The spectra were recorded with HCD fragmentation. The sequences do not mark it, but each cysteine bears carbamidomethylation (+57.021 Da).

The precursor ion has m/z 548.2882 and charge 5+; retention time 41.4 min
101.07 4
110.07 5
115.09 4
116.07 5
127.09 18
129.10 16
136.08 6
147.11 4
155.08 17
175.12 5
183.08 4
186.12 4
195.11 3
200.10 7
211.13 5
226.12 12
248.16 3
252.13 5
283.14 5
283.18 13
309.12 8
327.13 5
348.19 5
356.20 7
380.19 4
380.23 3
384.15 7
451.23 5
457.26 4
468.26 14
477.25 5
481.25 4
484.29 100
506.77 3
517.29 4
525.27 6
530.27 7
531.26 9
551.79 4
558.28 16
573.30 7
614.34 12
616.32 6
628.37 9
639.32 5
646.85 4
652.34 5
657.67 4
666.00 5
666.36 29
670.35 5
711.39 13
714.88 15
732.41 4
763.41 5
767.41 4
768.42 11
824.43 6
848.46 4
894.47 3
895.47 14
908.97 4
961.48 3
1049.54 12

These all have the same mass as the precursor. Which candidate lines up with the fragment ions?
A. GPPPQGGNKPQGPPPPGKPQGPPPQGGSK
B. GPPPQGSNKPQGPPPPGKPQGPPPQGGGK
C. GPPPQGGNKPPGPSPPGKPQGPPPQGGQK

Option A.

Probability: 90%
Peak assignments: 101.07 = imm Q, 127.09 = a2, 129.10 = y1-H2O, 147.11 = y1, 155.08 = b2, 252.13 = b3, 283.14 = internal-PQG, 283.18 = internal-PGK, 348.19 = y4, 380.19 = internal-PPQG, 380.23 = internal-PPGK, 468.26 = internal-NKPQ, 477.25 = b5, 525.27 = y11 2+, 558.28 = b12 2+, 573.30 = y6, 652.34 = y7-H2O, 657.67 = b21 3+, 666.36 = y14 2+, 670.35 = y7, 714.88 = y15 2+, 763.41 = y16 2+, 767.41 = y8, 824.43 = y9, 895.47 = y19-H2O 2+, 1049.54 = y11